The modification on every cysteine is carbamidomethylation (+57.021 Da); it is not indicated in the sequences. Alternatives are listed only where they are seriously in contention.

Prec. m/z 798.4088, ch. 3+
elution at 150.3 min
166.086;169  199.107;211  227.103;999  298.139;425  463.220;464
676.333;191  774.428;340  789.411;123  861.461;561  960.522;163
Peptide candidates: {"IGYNEVIPAFEEAVSGMALGGIR": 0.60}
Matched peaks: 676.333 b(6) | 774.428 y(8) | 789.411 b(7) | 861.461 y(9) | 960.522 y(10)

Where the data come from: Organism: Glycine max. Recorded for this sample: material: leaf; setting: growth chamber, vermiculite; time: 28 days after planting. Digestion: trypsin. MS/MS acquired on Q Exactive HF.